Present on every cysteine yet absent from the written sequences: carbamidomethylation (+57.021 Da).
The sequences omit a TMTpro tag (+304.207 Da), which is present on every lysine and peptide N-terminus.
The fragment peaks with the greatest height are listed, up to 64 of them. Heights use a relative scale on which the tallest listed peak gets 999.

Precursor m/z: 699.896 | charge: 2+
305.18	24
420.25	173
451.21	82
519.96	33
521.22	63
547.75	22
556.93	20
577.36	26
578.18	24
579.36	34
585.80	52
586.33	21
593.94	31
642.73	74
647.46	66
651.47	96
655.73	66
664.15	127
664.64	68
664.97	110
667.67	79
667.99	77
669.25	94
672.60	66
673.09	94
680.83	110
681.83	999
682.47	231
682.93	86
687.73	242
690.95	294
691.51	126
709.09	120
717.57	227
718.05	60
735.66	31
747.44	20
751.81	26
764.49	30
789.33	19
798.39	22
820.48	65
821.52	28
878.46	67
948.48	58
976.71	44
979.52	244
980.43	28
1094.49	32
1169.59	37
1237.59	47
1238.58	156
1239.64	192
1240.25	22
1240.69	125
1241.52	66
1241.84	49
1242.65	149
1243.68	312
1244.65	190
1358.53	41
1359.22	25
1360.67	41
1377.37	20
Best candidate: DTGGGQQK (very high)
Mods: only the fixed ones; Elemental formula: C46[13C]14H101N13[15N]4O20; Monoisotopic mass: 1397.7760 Da; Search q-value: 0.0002; Protein match: Prokaryotic ubiquitin-like protein Pup (pup, A0A291Q4N8); Residues: 5-12; Taxon: Streptomyces formicae; Precursor neutral mass: 1397.777 Da
Peak labels: 690.95 is prec-H2O++, 979.52 is y7, 420.25 is b1, 451.21 is y1, 878.46 is y6, 820.48 is b6, 521.22 is b2, 948.48 is b7, 579.36 is y2, 764.49 is y4, 980.43 is y7 isotope, 747.44 is y4-NH3

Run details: Derived from Streptomyces formicae. Sample details: material: whole-cell biomass; medium: SFM agar; time: 5 days growth. Digestion of the proteins employed trypsin. Setup: Orbitrap Eclipse, CID. Fragment masses are of low resolution, good to about 0.5 m/z.